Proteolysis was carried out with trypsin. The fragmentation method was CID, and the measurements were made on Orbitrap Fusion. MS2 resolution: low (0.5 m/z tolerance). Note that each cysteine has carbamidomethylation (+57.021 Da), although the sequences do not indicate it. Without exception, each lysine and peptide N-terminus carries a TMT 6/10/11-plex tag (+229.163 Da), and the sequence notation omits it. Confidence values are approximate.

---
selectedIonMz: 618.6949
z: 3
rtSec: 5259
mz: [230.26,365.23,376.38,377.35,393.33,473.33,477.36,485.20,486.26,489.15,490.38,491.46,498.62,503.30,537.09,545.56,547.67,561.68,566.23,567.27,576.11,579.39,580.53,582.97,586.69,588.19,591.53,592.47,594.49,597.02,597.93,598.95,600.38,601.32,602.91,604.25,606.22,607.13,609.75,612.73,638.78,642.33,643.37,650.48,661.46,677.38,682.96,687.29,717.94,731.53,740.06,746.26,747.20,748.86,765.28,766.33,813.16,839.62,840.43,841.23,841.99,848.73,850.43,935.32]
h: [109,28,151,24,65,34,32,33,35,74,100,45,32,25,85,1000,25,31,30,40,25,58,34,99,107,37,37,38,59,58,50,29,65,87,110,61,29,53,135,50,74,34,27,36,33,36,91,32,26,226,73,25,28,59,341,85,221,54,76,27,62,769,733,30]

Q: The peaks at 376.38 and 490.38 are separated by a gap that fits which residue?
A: Delta = 114.00; match: asparagine (N) (residue mass 114.04).

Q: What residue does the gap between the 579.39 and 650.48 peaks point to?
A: The separation is 71.09, consistent with alanine (A) at residue mass 71.04.

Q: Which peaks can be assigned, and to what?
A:
376.38 → y_1
490.38 → y_2
545.56 → y_5++
602.91 → y_6++
393.33 → b_1
579.39 → b_2
650.48 → b_3
765.28 → b_4
682.96 → b_7++
601.32 → y_3-H2O
377.35 → y_1 isotope
766.33 → b_4 isotope

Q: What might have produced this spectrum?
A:
1. YWADIKENK [99%]

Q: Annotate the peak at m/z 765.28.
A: At m/z 765.28: b_4, corresponding to the first 4 residues (YWAD), charge 1+.